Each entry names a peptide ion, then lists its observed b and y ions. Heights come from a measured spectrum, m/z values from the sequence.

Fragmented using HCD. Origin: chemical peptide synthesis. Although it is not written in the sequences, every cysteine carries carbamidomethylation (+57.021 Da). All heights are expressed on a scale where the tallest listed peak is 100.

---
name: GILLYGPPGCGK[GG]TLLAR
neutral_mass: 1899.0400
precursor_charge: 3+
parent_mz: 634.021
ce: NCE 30
masses: [171.113, 175.119, 246.156, 284.197, 359.240, 397.281, 472.324, 545.295, 560.344, 573.372, 593.822, 642.348, 670.859, 752.390, 808.932, 815.510, 865.475, 872.531, 1032.562, 1089.583, 1186.636, 1283.689, 1340.710]
heights: [12, 3, 4, 31, 3, 4, 2, 1, 1, 4, 16, 100, 43, 25, 7, 1, 2, 5, 3, 5, 19, 1, 2]
ann: ["b2", "y1", "y2", "b3", "y3", "b4", "y4", "y9++", "b5", "y5", "y10++", "y11++", "y12++", "y13++", "y14++", "y6", "y15++", "y7", "y8", "y9", "y10", "y11", "y12"]

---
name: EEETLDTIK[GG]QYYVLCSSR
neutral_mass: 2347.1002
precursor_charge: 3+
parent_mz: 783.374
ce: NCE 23
masses: [175.119, 259.092, 262.151, 311.652, 349.183, 361.187, 388.135, 442.718, 509.214, 524.250, 588.279, 602.267, 622.298, 651.315, 709.348, 721.366, 732.846, 765.890, 816.414, 818.341, 873.928, 884.429, 930.470, 980.993, 1045.515, 1047.493, 1175.551, 1417.689]
heights: [6, 22, 6, 10, 21, 9, 12, 7, 66, 4, 9, 10, 97, 5, 60, 92, 6, 31, 24, 8, 74, 100, 44, 40, 49, 54, 24, 8]
ann: ["y1", "b2", "y2", "y5++", "y3", "y6++", "b3", "y7++", "y4", "y8++", "y9++", "b5", "y5", "b10++", "y10++", "y6", "b11++", "y11++", "y12++", "b7", "y13++", "y7", "y14++", "y15++", "y16++", "y8", "y9", "y10"]

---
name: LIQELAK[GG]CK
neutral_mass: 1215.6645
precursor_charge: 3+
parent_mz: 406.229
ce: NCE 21
masses: [147.113, 227.175, 275.144, 307.143, 310.663, 355.234, 367.205, 431.726, 484.277, 495.755, 549.281, 552.298, 597.361, 620.318, 668.398, 733.403, 862.445]
heights: [6, 53, 6, 47, 18, 14, 16, 4, 52, 100, 71, 72, 20, 79, 7, 26, 19]
ann: ["y1", "b2", "y3++", "y2", "y4++", "b3", "y5++", "y6++", "b4", "y7++", "y3", "y8++", "b5", "y4", "b6", "y5", "y6"]

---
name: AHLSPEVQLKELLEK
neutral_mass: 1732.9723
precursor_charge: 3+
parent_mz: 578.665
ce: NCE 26
masses: [147.113, 209.103, 276.155, 322.187, 367.695, 389.239, 409.219, 431.725, 436.776, 500.806, 502.324, 550.340, 616.835, 631.366, 635.315, 663.387, 673.377, 706.903, 729.919, 734.383, 759.461, 763.445, 794.441, 862.442, 872.545, 975.526, 1000.604, 1099.672]
heights: [10, 69, 5, 25, 2, 2, 10, 2, 2, 2, 3, 16, 2, 7, 15, 53, 3, 63, 3, 8, 10, 100, 6, 7, 10, 3, 6, 2]
ann: ["y1", "b2", "y2", "b3", "b7++", "y3", "b4", "b8++", "y7++", "y8++", "y4", "y9++", "b11++", "y5", "b6", "y11++", "b12++", "y12++", "b13++", "b7", "y6", "y13++", "b14++", "b8", "y7", "b9", "y8", "y9"]

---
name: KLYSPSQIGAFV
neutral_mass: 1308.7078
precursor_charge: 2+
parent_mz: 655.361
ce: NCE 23
masses: [118.086, 242.186, 265.155, 336.192, 393.213, 405.250, 459.258, 487.769, 492.282, 506.297, 523.287, 596.822, 676.366, 804.425, 818.441, 905.473, 917.509, 974.531, 1045.568, 1068.536, 1192.636]
heights: [5, 2, 54, 3, 7, 9, 2, 13, 13, 6, 29, 19, 2, 12, 11, 6, 25, 13, 100, 2, 12]
ann: ["y1", "b2", "y2", "y3", "y4", "b3", "b8++", "b9++", "b4", "y5", "b10++", "b11++", "b6", "b7", "y8", "y9", "b8", "b9", "b10", "y10", "b11"]

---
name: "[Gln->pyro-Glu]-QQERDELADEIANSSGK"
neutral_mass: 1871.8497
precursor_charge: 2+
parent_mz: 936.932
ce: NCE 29
masses: [147.113, 204.134, 240.098, 291.166, 369.140, 378.198, 477.220, 492.241, 525.242, 534.733, 563.278, 599.255, 640.269, 655.797, 676.362, 691.315, 748.337, 752.866, 769.311, 791.853, 805.405, 817.387, 882.395, 920.432, 953.432, 991.469, 1068.459, 1104.553, 1197.502, 1233.596, 1310.586, 1348.623, 1381.623, 1495.666, 1582.698, 1669.730, 1726.751]
heights: [28, 61, 3, 68, 2, 78, 21, 74, 8, 6, 100, 12, 26, 11, 29, 5, 2, 24, 29, 12, 46, 3, 36, 24, 43, 21, 82, 11, 82, 9, 55, 3, 50, 31, 13, 11, 11]
ann: ["y1", "y2", "b2", "y3", "b3", "y4", "b8++", "y5", "b4", "b9++", "y6", "b10++", "b5", "b11++", "y7", "b12++", "b13++", "y14++", "b6", "b14++", "y8", "y15++", "b7", "y9", "b8", "y10", "b9", "y11", "b10", "y12", "b11", "y13", "b12", "b13", "b14", "b15", "b16"]

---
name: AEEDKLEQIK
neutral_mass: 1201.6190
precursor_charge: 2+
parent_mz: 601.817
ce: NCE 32
masses: [147.113, 201.087, 260.197, 379.742, 388.255, 437.256, 445.157, 501.777, 517.298, 566.298, 630.382, 686.336, 758.477, 815.378, 873.504, 943.437, 1002.547, 1056.521]
heights: [66, 100, 37, 10, 12, 29, 13, 38, 39, 38, 56, 26, 39, 29, 61, 40, 86, 10]
ann: ["y1", "b2", "y2", "y6++", "y3", "y7++", "b4", "y8++", "y4", "y9++", "y5", "b6", "y6", "b7", "y7", "b8", "y8", "b9"]

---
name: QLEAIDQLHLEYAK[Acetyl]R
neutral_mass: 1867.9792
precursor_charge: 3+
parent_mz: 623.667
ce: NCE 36
masses: [175.119, 242.150, 345.224, 371.193, 416.262, 479.759, 536.301, 579.325, 600.330, 657.844, 670.341, 708.367, 714.386, 749.904, 814.426, 821.452, 870.968, 958.510, 1071.595, 1199.653, 1314.680]
heights: [17, 11, 5, 4, 13, 41, 9, 43, 8, 34, 3, 74, 15, 14, 10, 100, 1, 84, 22, 6, 10]
ann: ["y1", "b2", "y2", "b3", "y3", "y7++", "y8++", "y4", "y9++", "y10++", "b6", "y5", "y11++", "y12++", "y13++", "y6", "y14++", "y7", "y8", "y9", "y10"]

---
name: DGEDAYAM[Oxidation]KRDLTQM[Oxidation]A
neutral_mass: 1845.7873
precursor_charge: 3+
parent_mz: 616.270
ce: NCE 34
masses: [173.056, 237.090, 302.098, 365.149, 417.125, 466.197, 488.162, 489.755, 563.273, 598.792, 634.764, 680.323, 715.842, 773.355, 805.859, 837.877, 850.409]
heights: [100, 70, 78, 5, 35, 3, 21, 3, 9, 11, 8, 15, 20, 27, 30, 7, 6]
ann: ["b2", "y2", "b3", "y3", "b4", "y4", "b5", "y8++", "y9++", "y10++", "b11++", "y11++", "y12++", "y13++", "b14++", "y14++", "y7"]